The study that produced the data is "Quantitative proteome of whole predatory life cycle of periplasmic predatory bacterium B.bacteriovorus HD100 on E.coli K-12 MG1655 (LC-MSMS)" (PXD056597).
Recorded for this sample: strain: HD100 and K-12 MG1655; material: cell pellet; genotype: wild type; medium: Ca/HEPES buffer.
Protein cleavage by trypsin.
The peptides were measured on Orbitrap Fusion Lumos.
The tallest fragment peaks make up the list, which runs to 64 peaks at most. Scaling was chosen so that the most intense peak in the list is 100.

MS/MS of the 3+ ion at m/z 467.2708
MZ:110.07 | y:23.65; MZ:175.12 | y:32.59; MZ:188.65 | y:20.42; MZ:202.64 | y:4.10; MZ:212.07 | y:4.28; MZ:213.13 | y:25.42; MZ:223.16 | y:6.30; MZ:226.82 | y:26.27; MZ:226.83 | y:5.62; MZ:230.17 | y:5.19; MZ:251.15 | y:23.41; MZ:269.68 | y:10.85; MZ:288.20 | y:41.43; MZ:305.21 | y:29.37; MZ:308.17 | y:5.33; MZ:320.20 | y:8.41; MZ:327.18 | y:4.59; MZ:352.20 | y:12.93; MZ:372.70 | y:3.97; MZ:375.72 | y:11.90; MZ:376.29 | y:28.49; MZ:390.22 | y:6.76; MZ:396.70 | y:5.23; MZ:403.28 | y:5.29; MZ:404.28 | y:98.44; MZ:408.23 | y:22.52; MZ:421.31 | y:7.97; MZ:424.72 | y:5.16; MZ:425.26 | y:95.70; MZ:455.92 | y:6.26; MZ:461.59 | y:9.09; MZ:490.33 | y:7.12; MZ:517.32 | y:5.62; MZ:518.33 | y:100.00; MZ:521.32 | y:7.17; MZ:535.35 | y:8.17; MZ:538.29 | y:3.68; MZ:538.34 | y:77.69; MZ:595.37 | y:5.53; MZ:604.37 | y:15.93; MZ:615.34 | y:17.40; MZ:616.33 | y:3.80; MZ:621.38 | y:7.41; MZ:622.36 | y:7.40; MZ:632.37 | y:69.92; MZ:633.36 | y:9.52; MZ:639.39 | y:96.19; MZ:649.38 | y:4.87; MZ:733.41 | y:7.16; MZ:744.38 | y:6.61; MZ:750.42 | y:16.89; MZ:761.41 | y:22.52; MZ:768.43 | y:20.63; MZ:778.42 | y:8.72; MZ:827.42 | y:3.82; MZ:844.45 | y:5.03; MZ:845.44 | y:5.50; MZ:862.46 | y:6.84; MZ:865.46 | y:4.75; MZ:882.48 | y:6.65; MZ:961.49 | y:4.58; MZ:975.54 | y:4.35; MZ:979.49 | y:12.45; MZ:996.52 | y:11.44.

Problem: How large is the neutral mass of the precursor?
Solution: 1398.791 Da; that is (m/z − 1.00728) times 3.

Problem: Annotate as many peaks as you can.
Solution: 175.12: y1 +R, 288.20: y2 +L, 425.26: y3 +H, 213.13: y3^2, 538.34: y4 +L, 269.68: y4^2, 639.39: y5 +T, 320.20: y5^2, 768.43: y6 +E, 882.48: y7 +N, 996.52: y8 +N, 404.28: b1 +[+304.2071]-V, 518.33: b2 +N, 632.37: b3 +N, 761.41: b4 +E, 862.46: b5 +T, 975.54: b6 +L, 408.23: y3-NH3, 521.32: y4-NH3, 621.38: y5-H2O, 622.36: y5-NH3, 750.42: y6-H2O, 375.72: y6-H2O^2, 865.46: y7-NH3, 979.49: y8-NH3, 615.34: b3-NH3, 744.38: b4-NH3, 844.45: b5-H2O, 845.44: b5-NH3, 376.29: a1, 490.33: a2, 604.37: a3, 733.41: a4, 461.59: precursor-NH3^3, 223.16: internal LH-CO, 251.15: internal LH, 352.20: internal TLH, 110.07: immonium H, 305.21: whole tag

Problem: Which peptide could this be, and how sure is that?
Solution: [+304.2071]-VNNETLHLR, probability 0.99

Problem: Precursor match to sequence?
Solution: Taking 467.2707 as the calculated m/z, the error equals +0.1 ppm.